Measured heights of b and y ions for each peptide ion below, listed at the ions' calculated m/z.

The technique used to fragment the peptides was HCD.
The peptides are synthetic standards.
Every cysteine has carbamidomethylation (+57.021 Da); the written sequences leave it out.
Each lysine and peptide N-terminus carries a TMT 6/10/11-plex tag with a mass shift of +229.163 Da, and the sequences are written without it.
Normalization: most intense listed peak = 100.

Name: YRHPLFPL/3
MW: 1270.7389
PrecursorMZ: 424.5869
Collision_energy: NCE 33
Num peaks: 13
132.102 1 y1+
229.155 47 y2+
275.171 2 b2++
343.700 13 b3++
376.223 2 y3+
392.227 17 b4++
393.234 1 b1+
440.264 4 y7++
448.769 100 b5++
522.303 95 b6++
549.335 5 b2+
686.394 2 b3+
896.530 2 b5+

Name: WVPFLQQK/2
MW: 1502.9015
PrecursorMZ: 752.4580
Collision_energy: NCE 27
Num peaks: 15
376.276 10 y1+
416.250 40 b1+
495.303 6 y6++
504.334 8 y2+
515.318 100 b2+
544.837 6 y7++
632.393 9 y3+
745.477 5 y4+
759.439 3 b4+
872.523 4 b5+
892.545 1 y5+
989.598 60 y6+
1000.582 2 b6+
1088.667 9 y7+
1128.640 2 b7+

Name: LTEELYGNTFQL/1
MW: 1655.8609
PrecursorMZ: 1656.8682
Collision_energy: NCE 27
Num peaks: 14
343.254 7 b1+
444.302 9 b2+
573.345 20 b3+
702.387 45 b4+
815.471 80 b5+
842.404 7 y7+
955.488 7 y8+
978.535 100 b6+
1035.556 34 b7+
1149.599 51 b8+
1250.647 45 b9+
1314.621 3 y11+
1397.715 38 b10+
1525.774 45 b11+